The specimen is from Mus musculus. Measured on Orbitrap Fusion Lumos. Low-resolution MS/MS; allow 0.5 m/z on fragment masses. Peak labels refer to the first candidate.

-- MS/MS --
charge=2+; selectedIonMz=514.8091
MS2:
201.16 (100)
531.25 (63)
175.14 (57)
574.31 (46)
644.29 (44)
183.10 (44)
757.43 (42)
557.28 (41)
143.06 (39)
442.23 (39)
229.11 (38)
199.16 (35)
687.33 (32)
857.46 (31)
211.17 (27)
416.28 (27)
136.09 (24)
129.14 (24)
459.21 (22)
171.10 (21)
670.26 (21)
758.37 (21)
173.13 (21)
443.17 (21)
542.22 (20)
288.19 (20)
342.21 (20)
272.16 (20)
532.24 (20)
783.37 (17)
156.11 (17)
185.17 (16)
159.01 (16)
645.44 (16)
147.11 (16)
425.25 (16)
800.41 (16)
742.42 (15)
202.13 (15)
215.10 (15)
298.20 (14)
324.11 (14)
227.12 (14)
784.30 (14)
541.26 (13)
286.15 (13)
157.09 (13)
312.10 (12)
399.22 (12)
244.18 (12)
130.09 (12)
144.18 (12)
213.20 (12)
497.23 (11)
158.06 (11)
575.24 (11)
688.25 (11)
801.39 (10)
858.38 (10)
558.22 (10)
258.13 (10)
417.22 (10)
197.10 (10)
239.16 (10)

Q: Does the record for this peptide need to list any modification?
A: Yes. On the peptide: acetylation on K7.

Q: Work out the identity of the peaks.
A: 175.14 y1 +R, 416.28 y3 +K[Acetyl]A, 244.18 y4++ +A, 687.33 y6 +TV, 800.41 y7 +L, 229.11 b2 +LD, 342.21 b3 +L, 542.22 b5 +TV, 783.37 b7 +AK[Acetyl], 399.22 y3-NH3, 211.17 b2-H2O, 324.11 b3-H2O, 425.25 b4-H2O, 201.16 a2, 417.22 y3 13C, 688.25 y6 13C, 801.39 y7 13C

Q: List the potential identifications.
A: LDLTVAK[Acetyl]AR
Assignment confidence: confident, 99%

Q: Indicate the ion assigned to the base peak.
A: The ion at m/z 201.16 is a2, corresponding to the first 2 residues (LD), charge 1+, minus CO.